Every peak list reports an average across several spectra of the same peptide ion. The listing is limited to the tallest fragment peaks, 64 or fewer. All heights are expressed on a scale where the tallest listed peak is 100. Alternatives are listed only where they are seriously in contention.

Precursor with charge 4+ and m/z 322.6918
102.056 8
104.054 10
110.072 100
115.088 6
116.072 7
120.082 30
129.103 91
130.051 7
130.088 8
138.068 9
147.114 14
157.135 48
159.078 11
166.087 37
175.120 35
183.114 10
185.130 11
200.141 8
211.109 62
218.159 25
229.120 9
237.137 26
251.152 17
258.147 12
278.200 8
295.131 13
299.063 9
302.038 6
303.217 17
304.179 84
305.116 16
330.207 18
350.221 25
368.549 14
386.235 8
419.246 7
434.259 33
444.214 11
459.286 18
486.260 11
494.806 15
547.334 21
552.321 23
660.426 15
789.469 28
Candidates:
1. AIDAKEILMKR - 0.99
Formula: C56H102N16O16S
Theoretical neutral mass: 1286.7380 Da
Intensity explained: 32%
Backbone bonds with an ion: 8 of 10
Protein's organism: Escherichia coli
Assignments:
- 157.135: a2
- 175.120: y1
- 434.259: y3
- 789.469: y6
- 552.321: y9 2+
- 330.207: y8 3+
- 459.286: y7 2+
- 303.217: y2
- 660.426: y5
- 494.806: y8 2+
- 368.549: y9 3+
- 444.214: int(DAKE)
- 185.130: b2
- 104.054: immonium M
- 386.235: y6-H2O 2+
- 102.056: immonium E
- 419.246: b8-NH3 2+

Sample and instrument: Sampled organism(s): Escherichia coli. The peptide ions were fragmented by HCD.